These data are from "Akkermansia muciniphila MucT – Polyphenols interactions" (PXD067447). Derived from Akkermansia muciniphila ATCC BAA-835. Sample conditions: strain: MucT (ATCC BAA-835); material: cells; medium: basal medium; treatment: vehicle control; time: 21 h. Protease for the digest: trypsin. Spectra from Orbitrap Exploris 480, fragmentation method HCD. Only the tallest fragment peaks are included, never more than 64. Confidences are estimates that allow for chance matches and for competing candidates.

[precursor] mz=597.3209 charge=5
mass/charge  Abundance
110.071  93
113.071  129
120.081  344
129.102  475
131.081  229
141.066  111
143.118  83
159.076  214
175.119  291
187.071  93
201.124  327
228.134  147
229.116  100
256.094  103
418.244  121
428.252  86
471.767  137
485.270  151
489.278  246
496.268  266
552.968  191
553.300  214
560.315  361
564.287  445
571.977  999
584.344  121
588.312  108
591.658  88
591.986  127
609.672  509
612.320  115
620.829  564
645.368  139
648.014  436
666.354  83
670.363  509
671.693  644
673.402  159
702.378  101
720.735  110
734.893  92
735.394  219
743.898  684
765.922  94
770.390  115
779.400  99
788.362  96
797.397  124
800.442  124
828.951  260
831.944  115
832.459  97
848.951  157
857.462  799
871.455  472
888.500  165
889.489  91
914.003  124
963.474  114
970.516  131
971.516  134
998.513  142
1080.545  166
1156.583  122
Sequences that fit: {"GTDIKLGEGVADLGGLFVLGTERHESRR": "99%"}
Mods: none; Monoisotopic mass: 2981.5683 Da; Explained intensity: 72%; Bond coverage: 13 of 27; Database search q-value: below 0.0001; Organism: Akkermansia muciniphila; Neutral mass: 2981.568 Da
Annotation: [(110.071, "imm. H"), (120.081, "imm. F"), (131.081, "a2"), (141.066, "b2-H2O"), (159.076, "b2"), (175.119, "y1"), (187.071, "int. GE"), (201.124, "int. DI-CO"), (228.134, "int. GVA"), (229.116, "int. DI"), (256.094, "b3-H2O"), (428.252, "int. KLGE"), (496.268, "y12^3+"), (552.968, "y14^3+"), (553.300, "y14^3+ M+1"), (564.287, "y9^2+"), (571.977, "y15^3+"), (609.672, "y16^3+"), (612.320, "y10-NH3^2+"), (620.829, "y10^2+"), (648.014, "y17^3+"), (670.363, "y11^2+"), (671.693, "y18^3+"), (734.893, "y12-H2O^2+"), (743.898, "y12^2+"), (797.397, "b8-NH3"), (800.442, "y13^2+"), (828.951, "y14^2+"), (848.951, "y15-NH3^2+"), (857.462, "y15^2+"), (871.455, "b9"), (914.003, "y16^2+"), (970.516, "b10"), (971.516, "y17^2+"), (998.513, "y18-NH3^2+"), (1156.583, "b12")]